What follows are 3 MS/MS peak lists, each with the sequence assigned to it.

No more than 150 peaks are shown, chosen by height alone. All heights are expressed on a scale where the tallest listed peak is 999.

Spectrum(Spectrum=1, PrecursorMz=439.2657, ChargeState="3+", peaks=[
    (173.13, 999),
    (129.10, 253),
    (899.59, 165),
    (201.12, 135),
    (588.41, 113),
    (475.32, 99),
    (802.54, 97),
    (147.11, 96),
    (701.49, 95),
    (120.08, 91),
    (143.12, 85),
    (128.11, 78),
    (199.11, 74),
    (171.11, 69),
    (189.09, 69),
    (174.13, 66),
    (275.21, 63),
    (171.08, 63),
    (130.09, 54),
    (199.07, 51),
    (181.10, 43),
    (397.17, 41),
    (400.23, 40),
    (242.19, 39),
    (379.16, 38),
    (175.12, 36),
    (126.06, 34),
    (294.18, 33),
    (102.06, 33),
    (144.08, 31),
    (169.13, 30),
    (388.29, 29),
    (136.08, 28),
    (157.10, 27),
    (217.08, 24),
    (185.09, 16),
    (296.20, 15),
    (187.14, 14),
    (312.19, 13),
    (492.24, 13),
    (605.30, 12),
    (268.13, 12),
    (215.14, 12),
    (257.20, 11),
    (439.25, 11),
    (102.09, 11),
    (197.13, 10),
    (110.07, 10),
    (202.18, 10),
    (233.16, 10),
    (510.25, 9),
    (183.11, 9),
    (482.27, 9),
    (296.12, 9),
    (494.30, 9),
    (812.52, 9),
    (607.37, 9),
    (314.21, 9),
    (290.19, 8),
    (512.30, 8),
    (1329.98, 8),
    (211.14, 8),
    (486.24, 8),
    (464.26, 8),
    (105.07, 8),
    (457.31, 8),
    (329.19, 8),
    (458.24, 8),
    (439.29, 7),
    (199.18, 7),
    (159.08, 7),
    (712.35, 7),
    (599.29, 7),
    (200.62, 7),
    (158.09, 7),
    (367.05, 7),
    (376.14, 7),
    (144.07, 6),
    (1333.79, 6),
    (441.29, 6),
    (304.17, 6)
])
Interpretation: SIESPTLLSLKK, probability 99%
Modified residues: none
Matched intensity: 76%
Fragment assignments:
* 102.06 = E immonium
* 129.10 = y1-H2O
* 130.09 = y1-NH3
* 147.11 = y1
* 157.10 = internal SP-CO
* 171.11 = internal PT-CO
* 173.13 = a2
* 174.13 = a2 isotope
* 181.10 = internal PT-H2O
* 183.11 = b2-H2O
* 185.09 = internal SP
* 187.14 = internal TL-CO
* 189.09 = internal ES-CO
* 197.13 = internal TL-H2O
* 199.07 = internal ES-H2O
* 199.11 = internal PT
* 201.12 = b2
* 215.14 = internal TL
* 217.08 = internal ES
* 242.19 = internal LK
* 257.20 = y2-H2O
* 275.21 = y2
* 294.18 = internal PTL-H2O
* 296.20 = internal LLS-H2O
* 312.19 = internal PTL
* 314.21 = internal LLS
* 388.29 = y3
* 441.29 = y8-H2O 2+
* 457.31 = y4-H2O
* 475.32 = y4
* 588.41 = y5
* 701.49 = y6
* 802.54 = y7
* 899.59 = y8

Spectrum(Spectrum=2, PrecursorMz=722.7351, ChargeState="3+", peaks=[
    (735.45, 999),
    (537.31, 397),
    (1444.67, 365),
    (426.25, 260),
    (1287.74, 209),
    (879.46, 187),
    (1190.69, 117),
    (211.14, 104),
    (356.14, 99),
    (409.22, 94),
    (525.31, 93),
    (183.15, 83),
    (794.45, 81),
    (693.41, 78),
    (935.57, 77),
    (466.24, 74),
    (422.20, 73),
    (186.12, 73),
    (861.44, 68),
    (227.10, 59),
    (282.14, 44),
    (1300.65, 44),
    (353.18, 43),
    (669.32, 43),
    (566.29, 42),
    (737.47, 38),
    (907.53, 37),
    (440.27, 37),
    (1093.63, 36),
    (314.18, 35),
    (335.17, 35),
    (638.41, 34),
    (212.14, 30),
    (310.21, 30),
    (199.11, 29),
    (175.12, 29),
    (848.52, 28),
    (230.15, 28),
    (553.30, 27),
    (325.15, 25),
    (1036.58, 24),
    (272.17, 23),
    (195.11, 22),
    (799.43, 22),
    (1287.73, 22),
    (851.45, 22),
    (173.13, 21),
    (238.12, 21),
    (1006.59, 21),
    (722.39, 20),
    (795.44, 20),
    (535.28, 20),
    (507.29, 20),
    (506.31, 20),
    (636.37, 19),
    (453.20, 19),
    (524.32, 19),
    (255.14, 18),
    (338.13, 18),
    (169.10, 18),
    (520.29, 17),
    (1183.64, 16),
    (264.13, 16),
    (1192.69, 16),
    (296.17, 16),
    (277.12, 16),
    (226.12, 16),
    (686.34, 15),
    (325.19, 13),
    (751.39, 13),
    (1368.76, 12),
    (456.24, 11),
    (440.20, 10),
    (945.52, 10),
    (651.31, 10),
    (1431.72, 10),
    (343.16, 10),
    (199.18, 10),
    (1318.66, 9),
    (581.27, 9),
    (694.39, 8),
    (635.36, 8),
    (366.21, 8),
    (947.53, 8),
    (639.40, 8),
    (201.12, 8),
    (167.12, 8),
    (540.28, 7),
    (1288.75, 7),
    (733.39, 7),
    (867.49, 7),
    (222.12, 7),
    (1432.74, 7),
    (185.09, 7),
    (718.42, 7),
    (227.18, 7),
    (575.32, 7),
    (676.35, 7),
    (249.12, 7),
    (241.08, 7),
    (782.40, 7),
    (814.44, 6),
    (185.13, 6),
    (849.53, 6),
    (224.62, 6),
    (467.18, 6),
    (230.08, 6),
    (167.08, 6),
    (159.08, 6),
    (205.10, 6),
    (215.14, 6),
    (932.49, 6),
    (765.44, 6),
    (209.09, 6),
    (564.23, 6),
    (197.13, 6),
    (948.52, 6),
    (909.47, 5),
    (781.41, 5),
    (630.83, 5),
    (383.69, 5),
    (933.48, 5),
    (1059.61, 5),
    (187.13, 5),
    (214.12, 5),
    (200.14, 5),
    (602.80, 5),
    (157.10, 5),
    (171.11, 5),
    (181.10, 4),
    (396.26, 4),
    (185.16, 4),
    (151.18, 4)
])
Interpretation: GKQPEEPLPPSASLPLVPGPR, probability 99%
Modified residues: none
Matched intensity: 62%
Organism: Verticillium dahliae
Fragment assignments:
* 157.10 = internal PS-CO
* 159.08 = internal SA
* 167.08 = internal PS-H2O
* 167.12 = internal PP-CO
* 169.10 = b2-NH3
* 173.13 = internal SL-CO
* 175.12 = y1
* 183.15 = internal PL-CO
* 185.09 = internal PS
* 186.12 = b2
* 187.13 = b2 isotope
* 195.11 = internal PP
* 197.13 = internal VP
* 199.11 = internal PE-CO
* 201.12 = internal SL
* 209.09 = internal PE-H2O
* 211.14 = internal PL
* 226.12 = internal QP
* 227.10 = internal PE
* 255.14 = y2-NH3
* 264.13 = internal PPS-H2O
* 272.17 = y2
* 282.14 = internal PPS
* 296.17 = b3-H2O
* 310.21 = internal PLV
* 314.18 = b3
* 338.13 = internal PEE-H2O
* 343.16 = internal PSAS
* 353.18 = internal PPSA
* 356.14 = internal PEE
* 383.69 = b7 2+
* 409.22 = y4-NH3
* 426.25 = y4
* 453.20 = internal PEEP
* 456.24 = internal PSASL
* 525.31 = y5
* 540.28 = b5
* 553.30 = internal PPSASL
* 638.41 = y6
* 651.31 = b6-H2O
* 669.32 = b6
* 718.42 = y7-NH3
* 735.45 = y7
* 861.44 = b8-H2O
* 879.46 = b8
* 935.57 = y9
* 1006.59 = y10
* 1093.63 = y11
* 1190.69 = y12
* 1287.74 = y13
* 1288.75 = y13 isotope
* 1300.65 = b13-H2O
* 1318.66 = b13

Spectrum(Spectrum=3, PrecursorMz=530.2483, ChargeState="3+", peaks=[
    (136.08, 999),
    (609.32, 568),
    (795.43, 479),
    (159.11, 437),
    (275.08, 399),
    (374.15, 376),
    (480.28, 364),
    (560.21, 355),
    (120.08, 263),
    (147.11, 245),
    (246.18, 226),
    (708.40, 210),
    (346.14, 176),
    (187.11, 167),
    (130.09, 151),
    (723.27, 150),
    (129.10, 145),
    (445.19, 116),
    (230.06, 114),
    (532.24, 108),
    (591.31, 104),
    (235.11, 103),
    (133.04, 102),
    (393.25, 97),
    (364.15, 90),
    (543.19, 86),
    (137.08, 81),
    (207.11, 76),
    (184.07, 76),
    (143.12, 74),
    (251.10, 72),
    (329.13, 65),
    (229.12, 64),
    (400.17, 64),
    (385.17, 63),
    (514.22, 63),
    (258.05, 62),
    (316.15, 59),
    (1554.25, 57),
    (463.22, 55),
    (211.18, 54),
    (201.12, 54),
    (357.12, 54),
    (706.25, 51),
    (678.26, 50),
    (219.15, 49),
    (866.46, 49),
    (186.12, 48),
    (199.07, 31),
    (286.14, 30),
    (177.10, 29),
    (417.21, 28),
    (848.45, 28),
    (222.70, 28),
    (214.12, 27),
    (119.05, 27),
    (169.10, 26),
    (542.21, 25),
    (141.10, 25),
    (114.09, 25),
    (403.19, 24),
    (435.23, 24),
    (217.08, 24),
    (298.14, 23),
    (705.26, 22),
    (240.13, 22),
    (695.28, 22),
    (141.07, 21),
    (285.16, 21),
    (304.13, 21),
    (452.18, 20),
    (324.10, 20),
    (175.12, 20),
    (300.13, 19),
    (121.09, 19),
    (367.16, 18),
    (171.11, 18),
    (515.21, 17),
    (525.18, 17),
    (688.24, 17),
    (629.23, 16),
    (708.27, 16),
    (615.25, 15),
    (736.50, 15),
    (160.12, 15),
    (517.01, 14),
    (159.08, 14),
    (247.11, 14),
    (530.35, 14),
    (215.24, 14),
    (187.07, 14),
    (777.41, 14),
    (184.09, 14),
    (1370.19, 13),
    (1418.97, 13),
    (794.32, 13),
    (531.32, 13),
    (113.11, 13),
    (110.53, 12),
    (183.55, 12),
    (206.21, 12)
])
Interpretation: C[+57.0215]NVADYASVESFVK, probability 99%
Modified residues: carbamidomethylation on C1
Matched intensity: 82%
Organism: Verticillium dahliae
Fragment assignments:
* 120.08 = F immonium
* 121.09 = F immonium isotope
* 129.10 = y1-H2O
* 130.09 = y1-NH3
* 133.04 = a1
* 136.08 = Y immonium
* 137.08 = Y immonium isotope
* 141.07 = internal AS-H2O
* 143.12 = internal VA-CO
* 147.11 = y1
* 159.08 = internal AS
* 159.11 = internal SV-CO
* 160.12 = internal SV-CO isotope
* 169.10 = internal SV-H2O
* 171.11 = internal VA
* 186.12 = internal NV-CO
* 187.07 = internal AD
* 187.11 = internal SV
* 199.07 = internal ES-H2O
* 201.12 = internal VE-CO
* 207.11 = internal YA-CO
* 214.12 = internal NV
* 217.08 = internal ES
* 229.12 = internal VE
* 235.11 = internal YA
* 246.18 = y2
* 258.05 = b2-NH3
* 275.08 = b2
* 285.16 = internal NVA
* 286.14 = internal VAD
* 298.14 = internal SVE-H2O
* 316.15 = internal SVE
* 357.12 = b3-NH3
* 364.15 = internal ESF
* 374.15 = b3
* 393.25 = y3
* 445.19 = b4
* 463.22 = internal VESF
* 480.28 = y4
* 542.21 = b5-H2O
* 543.19 = b5-NH3
* 560.21 = b5
* 591.31 = y5-H2O
* 609.32 = y5
* 695.28 = a6
* 705.26 = b6-H2O
* 706.25 = b6-NH3
* 708.40 = y6
* 723.27 = b6
* 777.41 = y7-H2O
* 794.32 = b7
* 795.43 = y7
* 848.45 = y8-H2O
* 866.46 = y8

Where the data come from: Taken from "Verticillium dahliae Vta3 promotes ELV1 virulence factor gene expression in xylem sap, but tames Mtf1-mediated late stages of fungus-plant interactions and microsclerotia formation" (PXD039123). The sample derives from Verticillium dahliae JR2. Mycelium grown 5 days in potato dextrose medium; protein extraction, GFP-Trap agarose pull-down, chloroform-methanol extraction, trypsin digest with RapiGest, StageTip cleanup; nanoLC-MS/MS on Q Exactive HF (HCD), MaxQuant/Perseus label-free analysis. Digestion protease: trypsin. The instrument in this experiment was Q Exactive HF. Fragments with a clear isotope pattern were recalculated as singly charged ions.